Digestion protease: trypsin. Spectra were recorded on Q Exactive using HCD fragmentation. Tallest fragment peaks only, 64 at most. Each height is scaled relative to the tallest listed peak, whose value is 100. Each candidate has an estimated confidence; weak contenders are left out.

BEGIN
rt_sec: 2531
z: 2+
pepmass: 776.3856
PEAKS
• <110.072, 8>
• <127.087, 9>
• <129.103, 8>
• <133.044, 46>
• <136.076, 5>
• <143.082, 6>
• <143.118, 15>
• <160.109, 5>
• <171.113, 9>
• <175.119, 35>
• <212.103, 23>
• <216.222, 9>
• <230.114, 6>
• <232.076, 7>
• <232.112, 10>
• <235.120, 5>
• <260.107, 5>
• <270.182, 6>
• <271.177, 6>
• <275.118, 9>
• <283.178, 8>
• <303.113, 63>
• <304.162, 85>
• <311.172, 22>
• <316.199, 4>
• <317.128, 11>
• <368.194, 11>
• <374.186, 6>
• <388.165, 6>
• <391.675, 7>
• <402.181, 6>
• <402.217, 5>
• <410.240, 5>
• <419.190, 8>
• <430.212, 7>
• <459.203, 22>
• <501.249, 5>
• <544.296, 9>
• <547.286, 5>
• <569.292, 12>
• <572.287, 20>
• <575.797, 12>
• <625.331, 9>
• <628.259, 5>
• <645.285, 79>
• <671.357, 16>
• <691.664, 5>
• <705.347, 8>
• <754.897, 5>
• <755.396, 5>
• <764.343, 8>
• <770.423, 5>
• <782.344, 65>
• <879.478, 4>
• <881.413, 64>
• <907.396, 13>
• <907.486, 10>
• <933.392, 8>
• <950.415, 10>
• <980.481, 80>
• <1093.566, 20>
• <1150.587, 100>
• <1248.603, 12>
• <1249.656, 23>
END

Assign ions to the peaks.
ion	m/z
y(10)+	1150.587
y(2)+	304.162
y(8)+	980.481
y(5)+	645.285
y(6)+	782.344
y(7)+	881.413
b(3)+	303.113
Imm-C(cam)	133.044
y(1)+	175.119
y(11)+	1249.656
b(5)+	459.203
y(9)+	1093.566
b(6)+	572.287
b(7)+	671.357
internal GI-CO	143.118
b(12)+	1248.603
y(10)++	575.797
internal C(+57.02)VG	317.128
b(9)+	907.486
internal C(+57.02)V-CO	232.112
y(11)++	625.331
a(3)+	275.118
a(6)+	544.296
internal GI	171.113
y(12)++	705.347
Imm-H	110.072
y(3)+	419.190
internal AC(+57.02)	232.076
internal C(+57.02)VGI	430.212
b(4)+	402.181
internal AC(+57.02)VG	388.165
b(2)+	143.082
internal VGI	270.182
a(4)+	374.186
b(8)+	770.423
y(5)-NH3+	628.259
internal C(+57.02)V	260.107
internal HP	235.120
y(9)++	547.286

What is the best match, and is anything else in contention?
AAC(+57.02)VGIVVHPEDER - 99%

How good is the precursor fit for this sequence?
Referenced to the computed m/z of 776.3828, the error is +3.6 ppm.

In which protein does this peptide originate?
Valine--tRNA ligase (valS, Q6LZP0), residues 220 to 233.

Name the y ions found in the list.
y1, y2, y3, y5, y6, y7, y8, y9, y10, y11 and y12.

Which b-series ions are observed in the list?
b2, b3, b4, b5, b6, b7, b8, b9 and b12.